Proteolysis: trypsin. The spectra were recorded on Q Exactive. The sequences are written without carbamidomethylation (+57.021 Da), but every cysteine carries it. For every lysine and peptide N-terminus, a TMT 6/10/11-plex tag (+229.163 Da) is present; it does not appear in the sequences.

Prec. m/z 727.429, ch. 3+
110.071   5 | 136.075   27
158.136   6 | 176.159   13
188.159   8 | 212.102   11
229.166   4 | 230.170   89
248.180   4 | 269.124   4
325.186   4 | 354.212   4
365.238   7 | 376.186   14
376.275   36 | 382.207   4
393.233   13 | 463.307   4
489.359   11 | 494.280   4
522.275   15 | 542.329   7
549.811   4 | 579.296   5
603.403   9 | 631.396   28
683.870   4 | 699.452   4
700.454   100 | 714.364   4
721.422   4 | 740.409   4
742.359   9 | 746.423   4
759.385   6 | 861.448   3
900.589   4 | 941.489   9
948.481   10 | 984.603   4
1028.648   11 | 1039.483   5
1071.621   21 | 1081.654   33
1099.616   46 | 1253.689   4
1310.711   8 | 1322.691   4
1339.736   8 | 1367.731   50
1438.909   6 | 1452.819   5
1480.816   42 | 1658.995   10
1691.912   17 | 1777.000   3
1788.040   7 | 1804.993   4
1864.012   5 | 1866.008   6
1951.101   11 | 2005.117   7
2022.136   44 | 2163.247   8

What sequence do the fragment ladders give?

Precursor m/z = 727.429, charge = 3+, neutral mass = 2179.265 Da.

y ladder, read from the C-terminal end, beginning with water plus a proton (19.018):
y1 376.275: +357.257 = K(+229.16)
y2 489.359: +113.084 = L/I
y3 603.403: +114.044 = N
y4 700.454: +97.051 = P
y? 984.603: +284.149 = a gap that may be Q + R (this step gives no order)
y? 1081.654: +97.051 = P
y? 1438.909: +357.255 = K(+229.16)
y? 1658.995: +220.086 = a gap that may be G + Y (this step gives no order)
y? 1788.040: +129.045 = E
Difference between MH+ and the last y ion: 392.23 = Y with the terminal +229.16

b series | from N-terminus | start H+ (1.007):
b1 393.233: +392.226 = Y with the terminal +229.16
b2 522.275: +129.042 = E
b3 579.296: +57.021 = G
b4 742.359: +163.063 = Y
b5 1099.616: +357.257 = K(+229.16)
b7 1253.689: +154.073 = a gap that may be G + P (this step gives no order)
b8 1310.711: +57.022 = G
b9 1367.731: +57.020 = G
b10 1480.816: +113.085 = L/I
b12 1691.912: +211.096 = a gap that may be N + P (this step gives no order)
b13 1804.993: +113.081 = L/I
Remainder from the last b ion to MH+ minus water: 357.27 = K(+229.16)

From b 1253.689, y 984.603 and the neutral mass: 57.01 = G

The match is the peptide YEGYKPGGGIPNIK. Its calculated mass is 2179.261 Da. These steps cannot tell L from I.

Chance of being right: 99%
Interpreted peaks: 136.075: imm Y, 212.102: int PN, 230.170: cleaved tag, 269.124: int PGGG, 325.186: int IPN, 365.238: a1+, 376.275: y1+, 382.207: int GIPN, 393.233: b1+, 489.359: y2+, 494.280: a2+, 522.275: b2+, 579.296: b3+, 603.403: y3+, 700.454: y4+, 714.364: a4+, 721.422: parent-H2O+++, 742.359: b4+, 984.603: y8+, 1071.621: a5+, 1081.654: y9+, 1099.616: b5+, 1253.689: b7+, 1310.711: b8+, 1339.736: a9+, 1367.731: b9+, 1438.909: y10+, 1452.819: a10+, 1480.816: b10+, 1658.995: y12+, 1691.912: b12+, 1777.000: a13+, 1788.040: y13+, 1804.993: b13+